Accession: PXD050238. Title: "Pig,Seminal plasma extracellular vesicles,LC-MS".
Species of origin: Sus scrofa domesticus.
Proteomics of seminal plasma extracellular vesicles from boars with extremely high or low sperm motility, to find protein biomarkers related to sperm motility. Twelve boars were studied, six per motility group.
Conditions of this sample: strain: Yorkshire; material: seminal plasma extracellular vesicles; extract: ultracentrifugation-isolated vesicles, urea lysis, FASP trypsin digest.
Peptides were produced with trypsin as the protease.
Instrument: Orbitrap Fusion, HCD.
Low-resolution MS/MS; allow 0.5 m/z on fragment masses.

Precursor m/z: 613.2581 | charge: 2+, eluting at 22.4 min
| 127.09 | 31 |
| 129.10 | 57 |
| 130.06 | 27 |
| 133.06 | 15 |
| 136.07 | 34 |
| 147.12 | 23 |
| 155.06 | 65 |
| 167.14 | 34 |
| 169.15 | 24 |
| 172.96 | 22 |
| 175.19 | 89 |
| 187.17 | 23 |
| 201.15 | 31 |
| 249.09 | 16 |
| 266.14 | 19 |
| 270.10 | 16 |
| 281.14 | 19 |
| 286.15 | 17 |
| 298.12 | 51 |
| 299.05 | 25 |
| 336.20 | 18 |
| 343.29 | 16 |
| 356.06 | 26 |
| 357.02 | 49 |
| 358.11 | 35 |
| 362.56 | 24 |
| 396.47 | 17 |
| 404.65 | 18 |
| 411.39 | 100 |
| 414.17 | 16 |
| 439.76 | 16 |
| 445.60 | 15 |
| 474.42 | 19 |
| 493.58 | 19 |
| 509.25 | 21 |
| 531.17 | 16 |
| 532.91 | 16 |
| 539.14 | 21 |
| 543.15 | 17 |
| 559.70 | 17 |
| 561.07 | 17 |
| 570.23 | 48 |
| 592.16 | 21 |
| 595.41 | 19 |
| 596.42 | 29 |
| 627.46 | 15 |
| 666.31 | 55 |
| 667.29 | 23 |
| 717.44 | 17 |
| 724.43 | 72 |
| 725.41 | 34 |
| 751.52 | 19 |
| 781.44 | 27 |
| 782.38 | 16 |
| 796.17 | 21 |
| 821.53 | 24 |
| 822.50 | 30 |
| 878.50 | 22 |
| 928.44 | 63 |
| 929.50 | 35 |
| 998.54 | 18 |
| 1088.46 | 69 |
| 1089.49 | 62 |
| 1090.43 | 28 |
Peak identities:
  175.19 y_1
  595.41 y_5
  666.31 y_6
  781.44 y_7
  928.44 y_8
  1088.46 y_9
  298.12 b_2
  543.15 b_4-NH3
  270.10 a_2
  667.29 y_6 M+1
  782.38 y_7 M+1
  929.50 y_8 M+1
Possible identities:
- HC[Carbamidomethyl]FN[Deamidated]AFASDR, probability 0.95
Modifications: carbamidomethylation on C2 and deamidation on N4 | Elemental formula: C52H72N16O17S | Monoisotopic mass: 1224.4982 Da | Error: +2.8 ppm | Bond coverage: 6 of 9 | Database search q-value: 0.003 | Order not shown by the fragments: F6-D9